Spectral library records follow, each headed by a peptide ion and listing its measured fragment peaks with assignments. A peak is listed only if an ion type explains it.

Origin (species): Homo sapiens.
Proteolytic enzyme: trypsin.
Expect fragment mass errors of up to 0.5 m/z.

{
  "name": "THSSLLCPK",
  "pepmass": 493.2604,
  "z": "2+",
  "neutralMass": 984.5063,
  "x": [110.1, 129.1, 147.1, 211.1, 226.1, 239.1, 244.1, 326.1, 347.1, 442.7, 484.1, 508.2, 526.2, 660.3, 724.3, 742.3, 747.4, 748.4],
  "int": [21, 69, 26, 20, 21, 85, 100, 13, 29, 41, 28, 11, 12, 17, 11, 13, 76, 27],
  "ann": ["immonium H", "y1-H2O", "y1", "a2", "y2-H2O", "b2", "y2", "b3", "y3", "y8^2+", "precursor-H2O^2+", "b5-H2O", "b5", "y6", "b7-H2O", "b7", "y7", "y7 iso1"]
}
Estimated confidence: 0.99

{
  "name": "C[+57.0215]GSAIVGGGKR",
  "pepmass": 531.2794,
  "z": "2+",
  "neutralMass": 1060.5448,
  "x": [133.0, 175.1, 190.0, 218.1, 287.1, 305.1, 348.1, 358.1, 360.2, 376.1, 377.1, 417.1, 422.8, 451.3, 461.2, 471.2, 474.2, 475.2, 489.2, 522.2, 556.2, 573.3, 574.3, 617.3, 686.4, 687.4, 757.4, 758.4, 844.4, 845.5, 901.5, 902.5],
  "int": [16, 25, 7, 22, 20, 41, 5, 29, 5, 30, 5, 12, 5, 4, 17, 6, 79, 17, 10, 17, 4, 100, 27, 5, 51, 16, 33, 13, 25, 10, 13, 5],
  "ann": ["a1", "y1", "a2", "b2", "b3-H2O or y6^2+", "b3", "a4", "b4-H2O", "y3", "b4", "b4 iso1", "y4", "y9^2+", "y10^2+", "a5", "b5-H2O", "y5", "y5 iso1", "b5", "precursor-H2O^2+", "y6-NH3", "y6", "y6 iso1", "a7", "y7", "y7 iso1", "y8", "y8 iso1", "y9", "y9 iso1", "y10", "y10 iso1"]
}
Estimated confidence: 0.99